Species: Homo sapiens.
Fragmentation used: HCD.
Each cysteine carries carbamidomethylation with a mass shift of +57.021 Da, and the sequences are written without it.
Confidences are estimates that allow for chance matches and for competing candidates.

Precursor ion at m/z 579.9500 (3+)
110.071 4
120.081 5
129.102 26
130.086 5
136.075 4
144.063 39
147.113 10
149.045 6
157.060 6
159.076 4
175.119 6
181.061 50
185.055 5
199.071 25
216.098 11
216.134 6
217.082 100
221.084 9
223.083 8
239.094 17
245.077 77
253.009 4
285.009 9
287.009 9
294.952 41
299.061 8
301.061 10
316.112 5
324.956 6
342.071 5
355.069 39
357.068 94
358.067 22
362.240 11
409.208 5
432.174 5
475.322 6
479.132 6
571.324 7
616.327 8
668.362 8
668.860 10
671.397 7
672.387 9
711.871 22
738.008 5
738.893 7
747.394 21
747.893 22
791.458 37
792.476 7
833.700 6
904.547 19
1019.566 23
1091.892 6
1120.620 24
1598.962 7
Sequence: DEASSQTDLSQTISKK
Posterior probability: 90%
Modifications: none
Chemical formula: C70H120N20O31
Matched intensity: 46%
Bond coverage: 10 of 15
From protein: Torsin-1A-interacting protein 1 (TOR1AIP1, Q5JTV8)
Species: Homo sapiens
Precursor neutral mass: 1736.828 Da
What each peak is:
110.071 4 ?
120.081 5 ?
129.102 26 y1-H2O
130.086 5 y1-NH3
136.075 4 ?
144.063 39 ?
147.113 10 y1
149.045 6 ?
157.060 6 ?
159.076 4 ?
175.119 6 ?
181.061 50 ?
185.055 5 ?
199.071 25 ?
216.098 11 ?
216.134 6 ?
217.082 100 a2
221.084 9 ?
223.083 8 ?
239.094 17 ?
245.077 77 b2
253.009 4 ?
285.009 9 ?
287.009 9 ?
294.952 41 ?
299.061 8 ?
301.061 10 ?
316.112 5 b3
324.956 6 ?
342.071 5 ?
355.069 39 ?
357.068 94 ?
358.067 22 ?
362.240 11 y3
409.208 5 ?
432.174 5 int SQTD
475.322 6 y4
479.132 6 ?
571.324 7 ?
616.327 8 y11-NH3^2+
668.362 8 y12^2+
668.860 10 y12^2+ M+1
671.397 7 ?
672.387 9 ?
711.871 22 y13^2+
738.008 5 ?
738.893 7 y14-NH3^2+
747.394 21 y14^2+
747.893 22 y14^2+ M+1
791.458 37 y7
792.476 7 ?
833.700 6 ?
904.547 19 y8
1019.566 23 y9
1091.892 6 ?
1120.620 24 y10
1598.962 7 ?